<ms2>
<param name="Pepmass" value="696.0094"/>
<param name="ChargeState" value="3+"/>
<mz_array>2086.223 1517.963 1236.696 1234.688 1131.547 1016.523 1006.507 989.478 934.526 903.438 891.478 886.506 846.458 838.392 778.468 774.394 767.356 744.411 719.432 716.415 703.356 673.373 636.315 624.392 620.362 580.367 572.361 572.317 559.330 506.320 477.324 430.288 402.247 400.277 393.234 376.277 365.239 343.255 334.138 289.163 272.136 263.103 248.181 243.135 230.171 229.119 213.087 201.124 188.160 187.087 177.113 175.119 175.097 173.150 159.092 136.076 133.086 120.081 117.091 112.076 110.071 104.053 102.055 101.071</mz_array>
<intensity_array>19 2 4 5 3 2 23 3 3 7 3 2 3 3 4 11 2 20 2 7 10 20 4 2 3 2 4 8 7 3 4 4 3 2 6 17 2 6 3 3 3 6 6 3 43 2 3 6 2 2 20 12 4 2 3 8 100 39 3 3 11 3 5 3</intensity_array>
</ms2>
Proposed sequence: [+229.1629]-LSENAFDLEAMSM[+15.9949]LNR (confidence 95%)
Modifications: a TMT 6/10/11-plex tag on the N-terminus and oxidation on M13 | Monoisotopic mass: 2085.0074 Da | Error: -0.5 ppm | Bonds covered: 13 of 15 | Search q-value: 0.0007 | From protein: Protein SON (SON, P18583) | Taxon: Homo sapiens | Order not fixed by the main ion series: L8-E9, S12-M13
Ion assignments: imm(E) 102.055, imm(M) 104.053, imm(F) 120.081, y1+ 175.119, cleaved tag 230.171, y2-NH3+ 272.136, y2+ 289.163, internal-AFD 334.138, b1+ 343.255, y3+ 402.247, b2+ 430.288, b3+ 559.330, y5-CH4SO+ 572.317, y5+ 636.315, b4+ 673.373, y6-CH4SO+ 703.356, a5+ 716.415, b5+ 744.411, y6+ 767.356, y7-CH4SO+ 774.394, y7+ 838.392, b6+ 891.478, y8-CH4SO+ 903.438, b7-NH3+ 989.478, b7+ 1006.507, y9-CH4SO+ 1016.523, y10-CH4SO+ 1131.547

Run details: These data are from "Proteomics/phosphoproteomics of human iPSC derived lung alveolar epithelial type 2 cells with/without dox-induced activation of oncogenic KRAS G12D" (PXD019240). Organism: Homo sapiens. Conditions of this sample: strain: iPSC line with NKX2-1 GFP and SFTPC tdTomato reporters; material: iPSC-derived alveolar epithelial type 2 cells; genotype: doxycycline-inducible KRAS G12D in AAVS1; extract: whole proteome; tmt mix: doxycycline vs vehicle. The sample was digested using trypsin. Data acquired on Q Exactive HF-X. Multiply charged fragments may be listed at their singly charged m/z, since the data were charge-deconvoluted.